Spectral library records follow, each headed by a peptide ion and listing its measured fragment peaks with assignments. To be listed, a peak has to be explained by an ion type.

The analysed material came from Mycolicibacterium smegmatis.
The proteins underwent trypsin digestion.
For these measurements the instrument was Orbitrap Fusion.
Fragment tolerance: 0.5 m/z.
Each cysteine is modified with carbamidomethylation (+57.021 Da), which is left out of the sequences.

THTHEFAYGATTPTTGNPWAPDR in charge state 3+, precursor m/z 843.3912
136.17	378	imm. Y
175.18	688	y1
239.12	359	b2
304.10	161	b5++
377.28	247	b6++
387.20	476	y3
412.94	290	b7++
458.25	458	y4
523.03	741	b9++
558.67	259	b16+++ or b10++
588.35	152	b5-H2O
606.38	299	y11++ or b5
644.23	149	y5
735.42	159	b6-H2O
741.37	734	y6
742.39	243	y6 isotope
753.35	246	b6
824.35	382	b7
825.47	257	b7 isotope
912.38	356	y8
913.38	216	y8 isotope
1013.51	278	y9
1014.60	180	y9 isotope
1115.58	359	b10
1211.71	999	y11
1212.68	684	y11 isotope
Confidence: 0.99

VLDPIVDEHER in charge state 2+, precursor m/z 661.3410
175.17	270	y1
185.23	792	a2
213.20	582	b2
328.30	183	b3
397.31	146	a4
441.27	225	y3
449.37	131	y7++
497.98	999	y8++
555.66	349	y9++
570.23	333	y4
571.32	137	y4 isotope
685.32	329	y5
784.51	773	y6
897.54	232	y7
994.56	680	y8
1109.61	280	y9
1110.55	115	y9 isotope
Confidence: 0.99